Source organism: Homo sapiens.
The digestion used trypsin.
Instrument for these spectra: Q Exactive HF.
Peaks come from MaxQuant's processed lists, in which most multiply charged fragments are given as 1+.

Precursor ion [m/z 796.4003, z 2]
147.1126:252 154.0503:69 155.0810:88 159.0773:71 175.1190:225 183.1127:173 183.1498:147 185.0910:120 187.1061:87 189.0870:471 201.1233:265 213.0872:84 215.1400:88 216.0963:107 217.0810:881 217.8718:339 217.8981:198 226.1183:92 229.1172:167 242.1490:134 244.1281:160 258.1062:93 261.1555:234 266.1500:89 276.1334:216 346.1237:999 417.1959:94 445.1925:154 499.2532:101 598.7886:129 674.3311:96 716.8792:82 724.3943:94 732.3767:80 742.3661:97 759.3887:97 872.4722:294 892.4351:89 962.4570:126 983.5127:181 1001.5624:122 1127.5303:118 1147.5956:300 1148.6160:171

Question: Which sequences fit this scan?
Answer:
- SEEVFQLQEQINK (0.99)

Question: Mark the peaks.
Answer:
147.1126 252 y1
154.0503 69 none
155.0810 88 none
159.0773 71 none
175.1190 225 none
183.1127 173 none
183.1498 147 none
185.0910 120 none
187.1061 87 none
189.0870 471 a2
201.1233 265 internal-EV-CO
213.0872 84 none
215.1400 88 none
216.0963 107 none
217.0810 881 b2
217.8718 339 none
217.8981 198 none
226.1183 92 none
229.1172 167 internal-EV
242.1490 134 internal-QL
244.1281 160 y2-NH3
258.1062 93 internal-QE
261.1555 234 y2
266.1500 89 none
276.1334 216 internal-FQ
346.1237 999 b3
417.1959 94 a4
445.1925 154 b4
499.2532 101 internal-QLQE
598.7886 129 none
674.3311 96 none
716.8792 82 none
724.3943 94 none
732.3767 80 none
742.3661 97 y6-NH3
759.3887 97 y6
872.4722 294 y7
892.4351 89 none
962.4570 126 none
983.5127 181 y8-NH3
1001.5624 122 none
1127.5303 118 none
1147.5956 300 y9
1148.6160 171 none

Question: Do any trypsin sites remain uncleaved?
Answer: None.

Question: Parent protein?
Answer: Golgin subfamily B member 1 (GOLGB1, Q14789), residues 1336 to 1348.